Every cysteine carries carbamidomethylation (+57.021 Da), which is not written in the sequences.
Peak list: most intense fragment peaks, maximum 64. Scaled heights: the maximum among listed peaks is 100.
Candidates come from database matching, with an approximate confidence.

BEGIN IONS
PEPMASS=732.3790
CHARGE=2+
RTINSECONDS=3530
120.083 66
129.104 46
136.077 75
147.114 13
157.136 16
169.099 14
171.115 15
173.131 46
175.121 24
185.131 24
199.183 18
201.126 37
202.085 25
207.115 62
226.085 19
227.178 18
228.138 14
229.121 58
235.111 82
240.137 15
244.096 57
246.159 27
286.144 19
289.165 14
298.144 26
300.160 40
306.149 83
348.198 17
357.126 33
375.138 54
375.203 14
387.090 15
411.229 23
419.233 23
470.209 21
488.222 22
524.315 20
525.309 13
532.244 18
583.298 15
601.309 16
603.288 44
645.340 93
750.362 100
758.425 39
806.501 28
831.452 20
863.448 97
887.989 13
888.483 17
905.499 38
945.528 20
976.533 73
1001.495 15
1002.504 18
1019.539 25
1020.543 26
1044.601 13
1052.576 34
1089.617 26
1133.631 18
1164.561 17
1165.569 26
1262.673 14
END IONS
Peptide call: ENMLLLFANENR
Reliability: 99%
Lower-ranked matches: n/a
Modified residues: none
Monoisotopic mass: 1462.7238 Da
Precursor mass error: +13.4 ppm
Share of listed intensity explained: 33%
Backbone bonds with an ion: 8 of 11
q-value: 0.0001
Protein match: Fur family transcriptional regulator (RAK27_04890, A0AAW9K0D1)
Neutral mass: 1462.743 Da
Fragment matches: 750.362 (y6), 863.448 (y7), 976.533 (y8), 120.083 (imm F), 244.096 (b2), 375.138 (b3), 603.288 (y5), 357.126 (b3-18), 1089.617 (y9), 175.121 (y1), 488.222 (b4), 470.209 (b4-18), 226.085 (b2-18), 601.309 (b5), 583.298 (b5-18), 289.165 (y2)

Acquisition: The sample: material: bacterial cells; medium: meat simulation medium; time: exponential growth phase. Protease for the digest: trypsin. Data were collected with HCD fragmentation on Q Exactive HF-X.